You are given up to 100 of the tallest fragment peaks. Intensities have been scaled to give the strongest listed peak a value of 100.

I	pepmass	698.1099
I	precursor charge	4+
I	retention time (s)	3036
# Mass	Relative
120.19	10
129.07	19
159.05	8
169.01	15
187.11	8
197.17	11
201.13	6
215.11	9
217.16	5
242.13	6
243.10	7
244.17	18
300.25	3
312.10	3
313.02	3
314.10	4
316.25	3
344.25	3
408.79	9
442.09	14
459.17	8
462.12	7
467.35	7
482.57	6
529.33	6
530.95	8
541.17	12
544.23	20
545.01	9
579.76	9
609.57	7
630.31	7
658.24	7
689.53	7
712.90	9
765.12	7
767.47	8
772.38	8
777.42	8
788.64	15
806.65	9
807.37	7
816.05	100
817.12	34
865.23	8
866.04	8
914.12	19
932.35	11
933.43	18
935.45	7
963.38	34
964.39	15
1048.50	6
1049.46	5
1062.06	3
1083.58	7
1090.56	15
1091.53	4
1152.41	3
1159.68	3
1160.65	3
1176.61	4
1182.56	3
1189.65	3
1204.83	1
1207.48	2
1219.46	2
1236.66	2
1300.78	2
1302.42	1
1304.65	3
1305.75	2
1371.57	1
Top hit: TSVKDVADFPVPTQDVTTADDKQALK
Confidence: 0.99
Next best: none found
Modifications: none
Theoretical neutral mass: 2788.4131 Da
Precursor mass error: -0.9 ppm
Share of listed intensity explained: 47%
Protein's organism: Mus musculus
Neutral mass: 2788.410 Da
Residues the ladder does not order: T1-V6, A7-D8, T13-Q14, T17-K22, Q23-K26
Fragment ions: y15^2+ or b8 = 816.05; b9 = 963.38; y15^3+ = 544.23; y17^2+ = 914.12; y1-18 = 129.07; y10 = 1090.56; b9 M+1 = 964.39; y4-17 = 442.09; Imm-F = 120.19; y15-18^2+ = 806.65; b8^2+ = 408.79; y14^2+ = 767.47; y16^2+ = 865.23; y4 = 459.17; y2-17 = 243.10; b6 = 630.31; y10 M+1 = 1091.53; y3-17 = 314.10; y3-18 = 313.02; y12 = 1304.65; y11 = 1189.65; y12 M+1 = 1305.75

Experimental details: This sample is of Mus musculus origin. Sample details: strain: Swiss; material: brain synaptic membrane fraction; time: postnatal day 15; extract: co-immunoprecipitation, on-bead tryptic digest. Protein digestion was performed with trypsin. Instrument and fragmentation method: Orbitrap Fusion, HCD. MS2 resolution: low (0.5 m/z tolerance).